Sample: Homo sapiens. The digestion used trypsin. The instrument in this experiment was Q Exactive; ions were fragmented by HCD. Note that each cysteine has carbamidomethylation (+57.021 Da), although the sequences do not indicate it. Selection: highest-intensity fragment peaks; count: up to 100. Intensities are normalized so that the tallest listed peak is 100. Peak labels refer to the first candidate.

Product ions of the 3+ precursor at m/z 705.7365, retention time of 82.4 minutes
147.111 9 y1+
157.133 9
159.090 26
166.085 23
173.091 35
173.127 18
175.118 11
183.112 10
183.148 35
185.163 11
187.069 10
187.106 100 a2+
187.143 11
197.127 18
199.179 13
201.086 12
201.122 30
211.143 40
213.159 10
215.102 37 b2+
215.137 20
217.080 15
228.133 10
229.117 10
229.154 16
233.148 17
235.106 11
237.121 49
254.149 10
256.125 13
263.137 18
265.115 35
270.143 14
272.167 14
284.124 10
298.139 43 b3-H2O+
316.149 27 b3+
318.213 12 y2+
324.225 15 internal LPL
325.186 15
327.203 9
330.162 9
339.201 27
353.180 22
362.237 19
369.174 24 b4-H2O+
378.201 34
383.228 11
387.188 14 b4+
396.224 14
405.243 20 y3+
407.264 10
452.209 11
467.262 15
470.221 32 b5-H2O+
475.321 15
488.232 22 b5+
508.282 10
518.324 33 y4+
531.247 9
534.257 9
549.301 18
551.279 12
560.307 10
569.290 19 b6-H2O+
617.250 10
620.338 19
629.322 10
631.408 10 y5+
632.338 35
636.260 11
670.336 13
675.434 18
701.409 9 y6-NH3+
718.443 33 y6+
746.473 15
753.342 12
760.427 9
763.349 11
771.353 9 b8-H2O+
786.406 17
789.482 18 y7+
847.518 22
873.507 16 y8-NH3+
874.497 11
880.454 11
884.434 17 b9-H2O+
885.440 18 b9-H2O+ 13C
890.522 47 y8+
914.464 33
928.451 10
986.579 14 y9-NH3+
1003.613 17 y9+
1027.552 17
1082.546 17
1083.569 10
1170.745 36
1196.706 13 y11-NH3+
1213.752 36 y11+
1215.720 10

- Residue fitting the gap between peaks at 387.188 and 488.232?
  Observed 101.044, residue mass 101.048, matched to threonine (T).

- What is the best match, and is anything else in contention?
  DVTATVDSLPLITASILSK(+43.01)K
Confidence: strong, 90%

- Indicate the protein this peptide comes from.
  Thymidine phosphorylase (TYMP, P19971), residues 203 to 222.

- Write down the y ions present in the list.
  y1, y2, y3, y4, y5, y6, y7, y8, y9 and y11.